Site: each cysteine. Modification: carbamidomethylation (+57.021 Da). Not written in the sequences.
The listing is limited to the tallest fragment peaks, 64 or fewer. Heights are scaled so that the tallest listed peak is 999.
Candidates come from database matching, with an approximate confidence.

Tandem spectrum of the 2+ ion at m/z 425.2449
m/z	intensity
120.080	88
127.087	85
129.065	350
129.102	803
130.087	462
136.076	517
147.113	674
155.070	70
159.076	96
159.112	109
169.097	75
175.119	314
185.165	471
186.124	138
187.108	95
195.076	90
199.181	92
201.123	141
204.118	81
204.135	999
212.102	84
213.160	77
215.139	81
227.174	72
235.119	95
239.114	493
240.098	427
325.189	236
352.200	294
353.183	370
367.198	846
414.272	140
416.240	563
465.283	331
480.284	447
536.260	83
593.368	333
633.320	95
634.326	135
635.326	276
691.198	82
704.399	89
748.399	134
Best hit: QQIIYGK, probability 0.99
Modified residues: none | Molecular formula: C39H64N10O11 | Precursor error: -0.4 ppm | Bonds covered: 5 of 6 | Taxon: Canis lupus | Measured neutral mass: 848.475 Da
Matched peaks:
mz,ion
129.102,y1-H2O
130.087,y1-NH3
136.076,immonium Y
147.113,y1
186.124,y2-H2O
187.108,y2-NH3
199.181,int II-CO
204.135,y2
227.174,int II
239.114,b2-H2O
240.098,b2-NH3
352.200,b3-H2O
353.183,b3-NH3
367.198,y3
416.240,parent-H2O(2+)
465.283,b4-H2O
480.284,y4
593.368,y5
704.399,y6-NH3

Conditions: The sample material stems from Canis lupus familiaris. The study asks whether polarized epithelial cells release distinct types of small extracellular vesicles from their apical and basolateral sides. Small extracellular vesicles were isolated from the conditioned media of polarized MDCK cells grown on culture inserts and analysed by shotgun proteomics. Sample conditions: strain: MDCK; material: small extracellular vesicles (100,000 g pellet) from conditioned medium; medium: culture medium without fetal bovine serum. Proteolysis was carried out with trypsin. The peptides were measured on Q Exactive.